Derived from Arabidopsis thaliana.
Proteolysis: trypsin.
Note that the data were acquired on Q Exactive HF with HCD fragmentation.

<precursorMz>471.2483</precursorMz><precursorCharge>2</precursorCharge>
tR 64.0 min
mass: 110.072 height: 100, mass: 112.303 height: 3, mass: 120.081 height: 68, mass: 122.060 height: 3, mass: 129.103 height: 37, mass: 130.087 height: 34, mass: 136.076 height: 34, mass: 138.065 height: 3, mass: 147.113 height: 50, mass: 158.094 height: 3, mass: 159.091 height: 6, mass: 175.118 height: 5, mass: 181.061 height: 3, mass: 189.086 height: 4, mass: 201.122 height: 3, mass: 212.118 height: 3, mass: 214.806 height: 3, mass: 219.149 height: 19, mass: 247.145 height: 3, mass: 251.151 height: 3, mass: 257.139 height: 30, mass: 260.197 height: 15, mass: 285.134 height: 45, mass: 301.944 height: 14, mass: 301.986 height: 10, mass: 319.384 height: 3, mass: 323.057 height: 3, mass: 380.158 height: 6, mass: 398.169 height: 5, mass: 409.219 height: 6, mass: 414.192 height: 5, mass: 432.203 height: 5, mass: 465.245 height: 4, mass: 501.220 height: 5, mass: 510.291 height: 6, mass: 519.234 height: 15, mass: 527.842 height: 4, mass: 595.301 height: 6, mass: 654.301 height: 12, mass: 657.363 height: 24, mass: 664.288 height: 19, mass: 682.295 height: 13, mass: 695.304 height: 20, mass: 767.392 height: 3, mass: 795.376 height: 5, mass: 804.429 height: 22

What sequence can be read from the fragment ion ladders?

Given a precursor m/z of 471.2483 and a charge of 2+, the neutral mass equals 940.482 Da.

For the y series, read from the C-terminus and start from water plus a proton (19.018):
y1 147.113: +128.095 = K
y2 260.197: +113.084 = L/I
y4 510.291: +250.094 = a gap consistent with S + Y
y5 657.363: +147.072 = F
y6 804.429: +147.066 = F
Mass difference, last y ion to MH+: 137.06 = H

From the N-terminus, the b series, with one proton (1.007) as its origin:
b2 285.134: +284.127 = a gap consistent with F + H
b3 432.203: +147.069 = F
b4 519.234: +87.031 = S
b5 682.295: +163.061 = Y
b6 795.376: +113.081 = L/I
The gap from the last b ion to the whole peptide (MH+, less water) is 128.10, which corresponds to K

Match = HFFSYLK, mass (calc.) = 940.481 Da. Note that the steps do not separate L from I.

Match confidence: 99%
Identified fragments: 110.072 (imm. H), 120.081 (imm. F), 129.103 (y1-H2O), 130.087 (y1-NH3), 136.076 (imm. Y), 147.113 (y1), 257.139 (a2), 260.197 (y2), 285.134 (b2), 380.158 (int(FSY-H2O)), 398.169 (int(FSY)), 414.192 (b3-H2O), 432.203 (b3), 501.220 (b4-H2O), 510.291 (y4), 519.234 (b4), 654.301 (a5), 657.363 (y5), 664.288 (b5-H2O), 682.295 (b5), 767.392 (a6), 795.376 (b6), 804.429 (y6)